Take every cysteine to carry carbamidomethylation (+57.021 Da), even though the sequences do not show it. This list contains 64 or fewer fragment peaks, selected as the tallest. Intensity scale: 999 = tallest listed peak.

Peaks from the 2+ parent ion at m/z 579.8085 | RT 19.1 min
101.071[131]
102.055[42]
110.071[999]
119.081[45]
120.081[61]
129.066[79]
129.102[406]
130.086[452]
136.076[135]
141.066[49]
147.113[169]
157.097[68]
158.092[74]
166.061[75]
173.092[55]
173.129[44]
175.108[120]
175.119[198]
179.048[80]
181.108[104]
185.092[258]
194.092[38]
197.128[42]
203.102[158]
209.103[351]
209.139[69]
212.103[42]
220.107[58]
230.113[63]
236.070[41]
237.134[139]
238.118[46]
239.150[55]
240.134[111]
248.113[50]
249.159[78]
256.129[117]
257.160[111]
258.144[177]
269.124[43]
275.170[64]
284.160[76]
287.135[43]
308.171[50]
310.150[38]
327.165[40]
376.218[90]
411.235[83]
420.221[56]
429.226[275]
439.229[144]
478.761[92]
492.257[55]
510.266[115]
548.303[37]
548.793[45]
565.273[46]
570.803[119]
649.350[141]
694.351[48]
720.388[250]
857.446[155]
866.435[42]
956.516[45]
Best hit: TTVHATTATQK
Confidence in the match: 99%
Elemental formula: C48H83N15O18
Theoretical neutral mass: 1157.6041 Da
Intensity explained: 76%
Cleavages seen: 8 of 10
Neutral mass: 1157.602 Da
Marked peaks:
101.071[131] imm. Q
102.055[42] n/a
110.071[999] imm. H
119.081[45] n/a
120.081[61] n/a
129.066[79] n/a
129.102[406] y1-H2O
130.086[452] y1-NH3
136.076[135] n/a
141.066[49] n/a
147.113[169] y1
157.097[68] n/a
158.092[74] n/a
166.061[75] n/a
173.092[55] AT internal
173.129[44] n/a
175.108[120] a2
175.119[198] n/a
179.048[80] n/a
181.108[104] HA-CO internal
185.092[258] b2-H2O
194.092[38] n/a
197.128[42] n/a
203.102[158] b2
209.103[351] HA internal
209.139[69] VH-CO internal
212.103[42] TQ-H2O internal
220.107[58] n/a
230.113[63] TQ internal
236.070[41] n/a
237.134[139] VH internal
238.118[46] n/a
239.150[55] n/a
240.134[111] n/a
248.113[50] n/a
249.159[78] n/a
256.129[117] n/a
257.160[111] y2-H2O
258.144[177] y2-NH3
269.124[43] n/a
275.170[64] y2
284.160[76] b3-H2O
287.135[43] n/a
308.171[50] VHA internal
310.150[38] HAT internal
327.165[40] n/a
376.218[90] y3
411.235[83] a4
420.221[56] y8-H2O²⁺
429.226[275] y8²⁺
439.229[144] b4
478.761[92] y9²⁺
492.257[55] b5-H2O
510.266[115] b5
548.303[37] y5
548.793[45] n/a
565.273[46] n/a
570.803[119] p-H2O²⁺
649.350[141] y6
694.351[48] b7-H2O
720.388[250] y7
857.446[155] y8
866.435[42] b9-H2O
956.516[45] y9

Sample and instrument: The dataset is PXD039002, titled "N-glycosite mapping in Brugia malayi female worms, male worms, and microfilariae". Species: Brugia malayi. Sample details: material: microfilariae; time: microfilariae; treatment: PNGase F deglycosylation in 18O water; extract: total tryptic peptides (no enrichment). Enzyme used for proteolysis: trypsin. Fragmentation by HCD; spectra measured on Q Exactive.